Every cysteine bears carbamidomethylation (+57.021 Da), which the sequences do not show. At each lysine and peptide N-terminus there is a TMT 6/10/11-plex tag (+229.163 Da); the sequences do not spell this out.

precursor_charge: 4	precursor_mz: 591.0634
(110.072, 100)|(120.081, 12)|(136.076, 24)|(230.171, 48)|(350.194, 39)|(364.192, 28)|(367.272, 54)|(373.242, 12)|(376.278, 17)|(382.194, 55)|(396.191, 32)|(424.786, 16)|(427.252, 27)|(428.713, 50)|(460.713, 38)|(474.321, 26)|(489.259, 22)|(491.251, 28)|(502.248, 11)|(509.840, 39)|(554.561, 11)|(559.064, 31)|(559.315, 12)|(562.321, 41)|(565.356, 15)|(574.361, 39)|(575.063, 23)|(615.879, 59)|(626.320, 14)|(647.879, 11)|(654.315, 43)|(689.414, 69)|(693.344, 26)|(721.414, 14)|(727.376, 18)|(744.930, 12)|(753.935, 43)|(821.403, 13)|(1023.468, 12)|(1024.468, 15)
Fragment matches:
m/z 376.278: y1
m/z 367.272: y2(2+)
m/z 424.786: y3(2+)
m/z 474.321: y4(2+)
m/z 509.840: y5(2+)
m/z 574.361: y6(2+)
m/z 647.879: y7(2+)
m/z 721.414: y8(2+)
m/z 491.251: b2
m/z 654.315: b3
m/z 396.191: b4(2+)
m/z 460.713: b5(2+)
m/z 565.356: y6-H2O(2+)
m/z 615.879: y7-CH4SO(2+)
m/z 689.414: y8-CH4SO(2+)
m/z 427.252: b2-CH4SO
m/z 727.376: b4-CH4SO
m/z 626.320: a3
m/z 575.063: p-CH4SO(4+)
m/z 110.072: H immonium
m/z 120.081: F immonium
m/z 136.076: Y immonium
m/z 230.171: tag ion
Candidates, best first:
  M(+15.99)NYHEFM(+15.99)EAVDKK 99%
Modified residues: oxidation on M1 and oxidation on M7 | Molecular formula: C96[13C]12H168N21[15N]3O30S2 | Explained intensity: 64% | Protein: Uncharacterized protein (Dhaf_0672, B8FVV1) | Protein's organism: Desulfitobacterium hafniense | Order not fixed by the main ion series: M1-N2

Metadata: Source species: Desulfitobacterium hafniense DCB-2. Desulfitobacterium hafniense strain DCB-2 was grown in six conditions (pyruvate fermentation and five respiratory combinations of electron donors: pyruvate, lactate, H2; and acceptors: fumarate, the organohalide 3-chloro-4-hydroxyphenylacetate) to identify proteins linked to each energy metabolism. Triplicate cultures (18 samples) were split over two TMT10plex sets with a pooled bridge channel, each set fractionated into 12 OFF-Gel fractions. Experimental condition: strain: DCB-2; material: cells; extract: OFF-Gel peptide fraction; fraction: 05. The protease here was trypsin. Setup: Orbitrap Fusion Lumos, HCD.